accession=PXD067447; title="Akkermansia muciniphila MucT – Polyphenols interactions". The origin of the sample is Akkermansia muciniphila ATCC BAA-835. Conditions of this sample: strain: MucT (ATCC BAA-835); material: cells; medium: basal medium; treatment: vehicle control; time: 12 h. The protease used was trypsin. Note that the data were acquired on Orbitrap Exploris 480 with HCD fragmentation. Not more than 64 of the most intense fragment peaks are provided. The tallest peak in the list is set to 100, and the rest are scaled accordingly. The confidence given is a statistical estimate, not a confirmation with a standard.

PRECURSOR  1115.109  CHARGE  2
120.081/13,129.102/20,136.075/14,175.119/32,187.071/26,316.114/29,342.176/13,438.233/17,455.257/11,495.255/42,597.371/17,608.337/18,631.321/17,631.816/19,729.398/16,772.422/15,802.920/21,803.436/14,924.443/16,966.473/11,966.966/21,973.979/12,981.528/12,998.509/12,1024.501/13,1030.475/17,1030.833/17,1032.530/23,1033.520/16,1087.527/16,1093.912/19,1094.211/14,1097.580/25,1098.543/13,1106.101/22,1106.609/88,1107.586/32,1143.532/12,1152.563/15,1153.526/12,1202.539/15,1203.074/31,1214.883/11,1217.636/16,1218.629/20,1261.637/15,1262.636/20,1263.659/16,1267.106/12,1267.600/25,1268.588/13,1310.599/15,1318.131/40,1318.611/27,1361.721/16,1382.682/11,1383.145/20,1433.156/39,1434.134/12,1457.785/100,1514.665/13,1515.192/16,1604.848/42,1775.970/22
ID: QGGVLGIFPAGTVSSFSLAHKR - 0.60; alternatively something else - 0.40
Measured neutral mass: 2228.203 Da
Annotated peaks:
120.081: immonium F
175.119: y1
342.176: b4
438.233: b5-NH3
455.257: b5
495.255: b6-NH3
608.337: b7-NH3
729.398: y14++
772.422: b8
802.920: y15++
1106.101: precursor-H2O++
1106.609: precursor-NH3++
1457.785: y14
1604.848: y15